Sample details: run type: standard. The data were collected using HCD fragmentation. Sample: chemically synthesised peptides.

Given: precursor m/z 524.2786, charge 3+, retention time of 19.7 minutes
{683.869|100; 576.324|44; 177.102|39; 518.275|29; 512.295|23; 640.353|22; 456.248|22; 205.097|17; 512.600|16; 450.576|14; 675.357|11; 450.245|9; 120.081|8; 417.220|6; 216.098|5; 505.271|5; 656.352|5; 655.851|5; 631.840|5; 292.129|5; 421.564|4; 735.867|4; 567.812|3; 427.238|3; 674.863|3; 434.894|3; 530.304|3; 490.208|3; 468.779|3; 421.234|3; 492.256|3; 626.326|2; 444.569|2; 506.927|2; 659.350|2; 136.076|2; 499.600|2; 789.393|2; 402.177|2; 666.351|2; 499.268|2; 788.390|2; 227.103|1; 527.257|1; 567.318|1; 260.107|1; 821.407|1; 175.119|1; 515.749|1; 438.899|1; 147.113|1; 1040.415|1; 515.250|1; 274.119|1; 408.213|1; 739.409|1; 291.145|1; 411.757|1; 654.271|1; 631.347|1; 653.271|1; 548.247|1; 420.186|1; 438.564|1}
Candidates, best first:
1. GFSQQSNLIRHQR	0.99
Mods: none
Share of listed intensity explained: 76%
Bonds covered: 8 of 12
Interpreted peaks: imm F at 120.081, y1 at 175.119, a2 at 177.102, b2 at 205.097, internal SQ at 216.098, b3-H2O at 274.119, b3 at 292.129, b4-H2O at 402.177, y6 2+ at 411.757, b4 at 420.186, y10 3+ at 427.238, y11 3+ at 456.248, y7 2+ at 468.779, y12 3+ at 505.271, y8 2+ at 512.295, parent-H2O 3+ at 518.275, b5 at 548.247, y9-H2O 2+ at 567.318, y9-NH3 2+ at 567.812, y9 2+ at 576.324, y10-H2O 2+ at 631.347, y10-NH3 2+ at 631.840, y10 2+ at 640.353, y11-H2O 2+ at 674.863, y11-NH3 2+ at 675.357, y11 2+ at 683.869